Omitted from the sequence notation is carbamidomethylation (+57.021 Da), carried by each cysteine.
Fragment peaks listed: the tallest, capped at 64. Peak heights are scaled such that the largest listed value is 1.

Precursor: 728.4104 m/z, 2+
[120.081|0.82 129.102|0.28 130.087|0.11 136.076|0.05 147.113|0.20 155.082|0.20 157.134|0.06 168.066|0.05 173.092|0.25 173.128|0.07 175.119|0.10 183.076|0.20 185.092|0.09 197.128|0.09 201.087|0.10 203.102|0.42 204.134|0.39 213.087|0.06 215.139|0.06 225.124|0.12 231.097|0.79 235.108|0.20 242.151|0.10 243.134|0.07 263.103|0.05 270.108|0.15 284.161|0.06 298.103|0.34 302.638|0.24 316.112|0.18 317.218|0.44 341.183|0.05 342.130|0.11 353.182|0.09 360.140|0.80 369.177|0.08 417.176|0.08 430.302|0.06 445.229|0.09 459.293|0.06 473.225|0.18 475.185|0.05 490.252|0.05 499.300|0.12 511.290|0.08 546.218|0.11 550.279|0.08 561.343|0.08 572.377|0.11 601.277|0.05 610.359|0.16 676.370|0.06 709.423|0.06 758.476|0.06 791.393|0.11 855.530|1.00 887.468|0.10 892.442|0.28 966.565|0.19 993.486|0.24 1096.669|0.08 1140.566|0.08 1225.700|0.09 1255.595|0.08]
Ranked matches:
  TEELQPSVLNVVK (confident)
Modifications: none
Molecular formula: C64H110N16O22
Monoisotopic mass: 1454.7981 Da
Precursor error: +5.6 ppm
Matched intensity: 43%
Bond coverage: 8 of 12
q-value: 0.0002
Protein match: aspartate transaminase (LOC100831644, I1IDH8)
Neutral mass: 1454.806 Da
Residues the ladder does not order: T1-E2, S7-V8, N10-V12
What each peak is: {"129.10": "y1-H2O", "130.09": "y1-NH3", "147.11": "y1", "203.10": "a2", "213.09": "b2-H2O", "231.10": "b2", "284.16": "int(PSV)", "342.13": "b3-H2O", "360.14": "b3", "445.23": "a4", "459.29": "y4", "473.23": "b4", "511.29": "int(PSVLN)", "572.38": "y5", "601.28": "b5", "610.36": "int(PSVLNV)", "758.48": "y7", "855.53": "y8", "966.57": "y9-NH3", "1096.67": "y10"}
Likely interfering peptide: EADFTTDDMILGK, charge 2, m/z 728.34; its peaks: b2 201.09, y2 204.13, b3 316.11, y3 317.22, y4 430.30, y5 561.34, y6 676.37, y7 791.39, y8 892.44, y9 993.49, y10 1140.57, y11 1255.60

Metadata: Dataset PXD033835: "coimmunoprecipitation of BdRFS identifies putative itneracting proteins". Origin (species): Brachypodium distachyon. Recorded for this sample: material: leaf; health: healthy; extract: co-immunoprecipitation eluate, in-gel trypsin digest. Enzyme: trypsin. Instrument: Q Exactive HF (fragmentation by HCD).